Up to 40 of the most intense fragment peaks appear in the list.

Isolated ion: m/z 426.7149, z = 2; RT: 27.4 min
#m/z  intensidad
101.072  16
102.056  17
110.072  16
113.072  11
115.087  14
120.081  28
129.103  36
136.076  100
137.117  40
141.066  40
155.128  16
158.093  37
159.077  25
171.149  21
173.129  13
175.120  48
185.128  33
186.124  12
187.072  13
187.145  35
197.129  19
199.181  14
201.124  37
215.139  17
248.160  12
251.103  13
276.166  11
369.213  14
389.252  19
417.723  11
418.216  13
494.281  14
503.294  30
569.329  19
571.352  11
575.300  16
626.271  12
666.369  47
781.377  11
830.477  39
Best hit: ADYNLTR (prob. 99%)
Mods: none
Elemental formula: C36H57N11O13
Precursor error: +1.8 ppm
Protein: Valine--tRNA ligase (VARS1, P26640)
Observed mass: 851.415 Da
Residues the ladder does not order: none
Fragment annotation: y1 175.120 | y2 276.166 | y3 389.252 | y4 503.294 | y6 781.377 | b2 187.072 | y1-NH3 158.093 | a2 159.077 | immonium Y 136.076

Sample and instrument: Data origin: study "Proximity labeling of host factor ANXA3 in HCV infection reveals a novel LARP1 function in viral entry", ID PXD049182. Recorded for this sample: organism: Homo sapiens; hepatitis C virus; strain: Huh7.5; material: cell lysate streptavidin pull-down; extract: biotinylated proteins, streptavidin enrichment, in-gel trypsin digest. Proteins were proteolysed with trypsin. Instrument: Q Exactive (fragmentation by HCD).